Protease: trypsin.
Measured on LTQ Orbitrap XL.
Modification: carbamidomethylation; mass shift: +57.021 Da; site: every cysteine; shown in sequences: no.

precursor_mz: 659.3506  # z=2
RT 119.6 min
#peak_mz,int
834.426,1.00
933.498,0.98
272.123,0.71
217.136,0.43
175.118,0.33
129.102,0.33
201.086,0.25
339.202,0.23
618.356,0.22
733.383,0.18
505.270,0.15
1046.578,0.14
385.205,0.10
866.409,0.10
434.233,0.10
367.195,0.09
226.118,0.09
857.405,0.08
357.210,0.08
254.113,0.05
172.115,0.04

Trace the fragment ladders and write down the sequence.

The precursor at m/z 659.3506, charge 2+, has a neutral mass of 1316.687 Da.

Here is the y series, read from the C-terminus and starting from water plus a proton (19.018):
y1 175.118: +156.100 = R
y? 434.233: +259.115 = a gap, perhaps C(+57.02) + V, or M + Q
y? 505.270: +71.037 = A
y? 618.356: +113.086 = L/I
y? 733.383: +115.027 = D
y? 834.426: +101.043 = T
y? 933.498: +99.072 = V
y? 1046.578: +113.080 = L/I
Step from the last y ion to MH+: 271.12 = a gap, perhaps D + R

b series, N-terminal residue first, counted from a proton (1.007):
b2 201.086: +200.079 = a gap, perhaps A + E
b3 272.123: +71.037 = A
b4 385.205: +113.082 = L/I

These steps get as far as <gap 200.079>ALVTDLA<gap 259.115>R, leaving the gaps open. Read L as L or I.

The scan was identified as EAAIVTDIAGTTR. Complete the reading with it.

- EA: calculated 200.080, observed 200.079
- GTT: calculated 259.117, observed 259.115
Its calculated mass is 1316.694 Da, and the precursor gives 1316.687.

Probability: 99%
Ion assignments:
- 175.118: y1
- 434.233: y4
- 505.270: y5
- 618.356: y6
- 733.383: y7
- 367.195: y7++
- 834.426: y8
- 933.498: y9
- 1046.578: y10
- 201.086: b2
- 272.123: b3
- 385.205: b4
- 254.113: b3-H2O
- 357.210: a4